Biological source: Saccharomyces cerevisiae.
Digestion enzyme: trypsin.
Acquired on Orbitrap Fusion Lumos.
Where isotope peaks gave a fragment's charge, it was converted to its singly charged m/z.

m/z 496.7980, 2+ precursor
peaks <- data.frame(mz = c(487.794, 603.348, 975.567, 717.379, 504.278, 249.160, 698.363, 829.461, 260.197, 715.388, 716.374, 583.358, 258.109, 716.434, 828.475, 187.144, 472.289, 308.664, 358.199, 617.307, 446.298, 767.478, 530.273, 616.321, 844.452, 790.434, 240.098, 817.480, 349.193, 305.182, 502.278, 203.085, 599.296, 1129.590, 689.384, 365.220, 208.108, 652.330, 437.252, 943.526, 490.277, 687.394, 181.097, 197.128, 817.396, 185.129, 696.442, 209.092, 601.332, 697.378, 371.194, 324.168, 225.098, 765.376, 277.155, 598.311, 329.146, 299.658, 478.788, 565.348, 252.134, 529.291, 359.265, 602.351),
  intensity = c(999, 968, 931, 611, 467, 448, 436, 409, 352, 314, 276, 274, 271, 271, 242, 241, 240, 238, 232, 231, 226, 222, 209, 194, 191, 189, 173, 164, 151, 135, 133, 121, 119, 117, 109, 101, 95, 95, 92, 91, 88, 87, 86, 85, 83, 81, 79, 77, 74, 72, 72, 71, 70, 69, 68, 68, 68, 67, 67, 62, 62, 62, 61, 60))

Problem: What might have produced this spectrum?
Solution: QPALHSVLK
Reliability: 99%
Next best: none

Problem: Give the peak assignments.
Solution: 208.108 is b2-H2O | 209.092 is b2-NH3 | 260.197 is y2 | 308.664 is b6-H2O 2+ | 324.168 is int HSV | 358.199 is b7-H2O 2+ | 359.265 is y3 | 437.252 is int LHSV | 446.298 is y4 | 487.794 is prec-H2O 2+ | 529.291 is b5-H2O | 530.273 is b5-NH3 | 565.348 is y5-H2O | 583.358 is y5 | 616.321 is b6-H2O | 617.307 is b6-NH3 | 696.442 is y6 | 715.388 is b7-H2O | 716.374 is b7-NH3 | 767.478 is y7 | 828.475 is b8-H2O | 829.461 is b8-NH3

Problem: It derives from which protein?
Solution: eIF-2-alpha kinase activator GCN1 (GCN1, P33892), residues 236 to 244.